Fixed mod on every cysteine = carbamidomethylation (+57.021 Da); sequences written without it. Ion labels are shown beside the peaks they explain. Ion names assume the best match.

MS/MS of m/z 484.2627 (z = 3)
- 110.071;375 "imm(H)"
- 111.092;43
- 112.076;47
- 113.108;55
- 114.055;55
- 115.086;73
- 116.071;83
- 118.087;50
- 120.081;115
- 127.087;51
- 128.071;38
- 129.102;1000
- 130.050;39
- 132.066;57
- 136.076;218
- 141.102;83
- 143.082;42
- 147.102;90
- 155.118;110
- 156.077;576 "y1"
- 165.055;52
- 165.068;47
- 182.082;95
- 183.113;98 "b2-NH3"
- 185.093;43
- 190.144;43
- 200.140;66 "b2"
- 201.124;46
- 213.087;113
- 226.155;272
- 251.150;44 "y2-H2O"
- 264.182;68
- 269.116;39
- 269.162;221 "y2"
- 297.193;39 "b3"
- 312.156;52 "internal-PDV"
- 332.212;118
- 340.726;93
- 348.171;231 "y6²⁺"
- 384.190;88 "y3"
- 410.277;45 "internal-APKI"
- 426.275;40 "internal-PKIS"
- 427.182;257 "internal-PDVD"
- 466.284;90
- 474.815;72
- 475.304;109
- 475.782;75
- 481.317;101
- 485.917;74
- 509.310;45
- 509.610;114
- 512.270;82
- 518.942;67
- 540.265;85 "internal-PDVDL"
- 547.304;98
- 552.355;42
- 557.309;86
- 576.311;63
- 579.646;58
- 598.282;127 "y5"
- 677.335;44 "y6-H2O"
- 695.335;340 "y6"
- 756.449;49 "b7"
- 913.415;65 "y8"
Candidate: KAPKISMPDVDLH - near certain
PTMs: none
Explained intensity: 39%
Protein match: Neuroblast differentiation-associated protein AHNAK (AHNAK, Q09666)
Organism: Homo sapiens
Neutral mass: 1449.766 Da
Order not shown by the fragments: K1-A2, K4-I5, S6-M7, D9-V10

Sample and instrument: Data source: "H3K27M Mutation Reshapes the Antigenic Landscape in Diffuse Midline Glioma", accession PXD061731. The sample originates from Homo sapiens. No protease step here; the peptides were measured undigested. Mass spectrometer: Orbitrap Exploris 480. Fragmentation method: HCD.